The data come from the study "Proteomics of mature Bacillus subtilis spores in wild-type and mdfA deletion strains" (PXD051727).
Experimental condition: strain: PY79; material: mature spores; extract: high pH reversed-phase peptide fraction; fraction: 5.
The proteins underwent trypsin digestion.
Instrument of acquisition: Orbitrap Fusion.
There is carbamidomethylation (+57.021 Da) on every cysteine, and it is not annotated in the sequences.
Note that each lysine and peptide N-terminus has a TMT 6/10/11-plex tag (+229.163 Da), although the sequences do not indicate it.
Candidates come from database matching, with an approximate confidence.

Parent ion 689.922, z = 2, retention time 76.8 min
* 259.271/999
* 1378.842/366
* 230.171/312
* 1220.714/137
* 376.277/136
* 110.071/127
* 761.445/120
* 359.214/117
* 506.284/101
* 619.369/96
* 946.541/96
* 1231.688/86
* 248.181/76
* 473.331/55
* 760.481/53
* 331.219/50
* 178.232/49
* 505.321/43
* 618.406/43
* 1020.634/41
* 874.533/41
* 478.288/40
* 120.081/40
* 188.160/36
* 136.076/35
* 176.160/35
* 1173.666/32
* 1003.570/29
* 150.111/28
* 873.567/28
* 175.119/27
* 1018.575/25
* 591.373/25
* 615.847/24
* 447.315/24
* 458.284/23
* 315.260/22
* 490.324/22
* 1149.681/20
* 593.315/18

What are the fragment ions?
imm(F) 120.081, whole tag 230.171, a1 331.219, b1 359.214, y1 376.277, a2 478.288, y2 505.321, b2 506.284, a3 591.373, y3 618.406, b3 619.369, y5 760.481, b5 761.445, y6 873.567, b6 874.533, b7 1003.570, y7 1020.634, precursor 1378.842

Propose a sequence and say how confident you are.
EFLAALEK (99%)

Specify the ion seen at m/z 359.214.
m/z 359.214 is labelled b1, which refers to the first residue (E), charge 1+.